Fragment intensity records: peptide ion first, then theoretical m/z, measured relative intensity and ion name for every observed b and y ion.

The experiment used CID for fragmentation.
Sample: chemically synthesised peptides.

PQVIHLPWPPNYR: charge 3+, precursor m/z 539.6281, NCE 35
226.119	5	b2
288.169	7	b5++
323.669	35	y5++
325.187	6	b3
344.711	9	b6++
393.237	7	b7++
416.709	3	y6++
438.271	5	b4
452.225	1	y3
465.235	100	y7++
486.277	38	b8++
521.777	21	y8++
549.278	17	y4
575.330	17	b5
583.329	1	b10++
590.307	1	y9++
646.331	78	y5
646.849	27	y10++
688.414	63	b6
696.383	13	y11++
721.883	2	b12++
760.412	5	y12++
785.467	2	b7
832.410	5	y6
929.463	22	y7
971.546	11	b8

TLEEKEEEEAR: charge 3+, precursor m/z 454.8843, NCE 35
175.119	1	y1
188.103	3	y3++
215.139	17	b2
246.156	3	y2
344.182	3	b3
375.199	3	y3
430.206	2	b7++
445.714	23	y7++
494.727	3	b8++
504.241	3	y4
510.236	10	y8++
559.248	4	b9++
574.757	100	y9++
631.299	7	y10++
633.284	1	y5
762.326	1	y6

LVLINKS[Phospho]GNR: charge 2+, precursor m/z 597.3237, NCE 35
175.119	5	y1
213.160	27	b2
289.162	2	y2
321.142	2	y5++
326.244	43	b3
341.237	6	b6++
346.183	37	y3
378.163	8	y6++
424.736	7	b7++
434.705	18	y7++
439.328	15	b4
453.246	1	b8++
491.247	100	y8++
510.268	2	b9++
513.182	17	y4
540.782	28	y9++
553.371	23	b5
641.277	6	y5
681.466	27	b6
755.320	41	y6
848.464	5	b7
868.404	24	y7
905.486	2	b8
981.488	15	y8
1019.529	8	b9

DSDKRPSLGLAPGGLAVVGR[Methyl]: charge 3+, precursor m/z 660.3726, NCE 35
246.156	2	y2
345.224	7	y3
420.259	66	y9++
444.293	15	y4
450.233	3	b8++
455.777	14	y10++
478.743	3	b9++
512.319	1	y11++
515.330	29	y5
535.285	8	b10++
540.830	1	y12++
570.804	61	b11++
597.372	1	y13++
602.289	4	b5
619.330	6	b12++
628.414	8	y6
640.888	2	y14++
647.841	11	b13++
676.352	4	b14++
685.436	12	y7
689.414	3	y15++
732.894	7	b15++
742.457	22	y8
767.465	4	y16++
768.412	11	b16++
786.374	2	b7
817.947	6	b17++
831.512	3	y17++
839.510	100	y9
867.481	4	b18++
889.026	2	y18++
899.458	2	b8
910.547	8	y10
956.480	2	b9
1069.564	9	b10
1080.652	1	y12
1140.601	39	b11

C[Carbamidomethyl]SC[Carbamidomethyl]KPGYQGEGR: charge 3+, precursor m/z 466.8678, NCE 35
175.119	8	y1
232.140	22	y2
248.070	15	b2
273.635	5	y5++
345.639	3	b6++
355.167	5	y6++
361.183	5	y3
408.101	8	b3
418.204	75	y4
427.170	8	b7++
432.204	38	y8++
491.199	6	b8++
496.251	22	y9++
519.710	6	b9++
536.196	3	b4
546.263	20	y5
576.267	100	y10++
584.232	9	b10++
612.742	6	b11++
619.783	43	y11++
690.270	2	b6
709.326	2	y6
853.333	6	b7
863.401	14	y8

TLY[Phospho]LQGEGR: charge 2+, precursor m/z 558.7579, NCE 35
175.119	2	y1
215.139	15	b2
232.140	12	y2
361.183	5	y3
418.204	53	y4
451.692	2	y7++
458.169	36	b3
508.234	8	y8++
546.263	23	y5
571.253	12	b4
659.347	41	y6
699.311	20	b5
756.333	2	b6
885.375	9	b7
902.377	100	y7
942.397	2	b8
1015.461	1	y8